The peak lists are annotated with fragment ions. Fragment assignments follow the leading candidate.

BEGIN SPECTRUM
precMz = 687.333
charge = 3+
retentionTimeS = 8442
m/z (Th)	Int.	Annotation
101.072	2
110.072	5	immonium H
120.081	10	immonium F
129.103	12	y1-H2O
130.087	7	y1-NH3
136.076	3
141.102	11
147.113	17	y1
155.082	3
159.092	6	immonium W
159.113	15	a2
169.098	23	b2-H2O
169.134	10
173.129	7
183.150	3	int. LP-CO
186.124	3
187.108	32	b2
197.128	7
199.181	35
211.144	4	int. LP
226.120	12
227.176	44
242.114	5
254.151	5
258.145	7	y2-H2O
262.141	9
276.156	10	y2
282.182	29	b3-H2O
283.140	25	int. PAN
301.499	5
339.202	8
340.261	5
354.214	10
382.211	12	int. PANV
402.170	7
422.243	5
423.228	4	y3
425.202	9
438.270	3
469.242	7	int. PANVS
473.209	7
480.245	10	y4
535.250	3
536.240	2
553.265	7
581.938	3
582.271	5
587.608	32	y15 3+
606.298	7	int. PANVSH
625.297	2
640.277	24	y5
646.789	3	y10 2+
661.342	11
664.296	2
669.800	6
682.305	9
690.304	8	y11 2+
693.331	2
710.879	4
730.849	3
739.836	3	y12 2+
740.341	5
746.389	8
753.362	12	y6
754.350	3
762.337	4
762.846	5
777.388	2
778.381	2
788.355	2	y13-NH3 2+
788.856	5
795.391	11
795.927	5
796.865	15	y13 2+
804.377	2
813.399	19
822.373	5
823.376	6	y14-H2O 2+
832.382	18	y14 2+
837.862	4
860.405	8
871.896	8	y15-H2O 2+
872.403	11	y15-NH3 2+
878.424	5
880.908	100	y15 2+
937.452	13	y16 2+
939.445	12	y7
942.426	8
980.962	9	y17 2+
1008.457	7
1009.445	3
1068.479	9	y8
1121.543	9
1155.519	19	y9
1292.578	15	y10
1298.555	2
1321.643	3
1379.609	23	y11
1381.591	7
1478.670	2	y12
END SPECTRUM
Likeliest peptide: VSLPANVSHSEWIC(cam)GFEK (confidence 99%)
Calculated monoisotopic mass: 2058.9833 Da
Matched intensity: 59%
Backbone bonds with an ion: 17 of 17
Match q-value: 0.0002
Protein: Kinectin (KTN1, Q90631)
Species: Gallus gallus

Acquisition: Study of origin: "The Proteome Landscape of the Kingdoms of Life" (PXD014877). Recorded for this sample: organism: Gallus gallus; fraction: high-pH fraction 7. Peptides were generated by digestion with trypsin. Instrument: Q Exactive (fragmentation by HCD).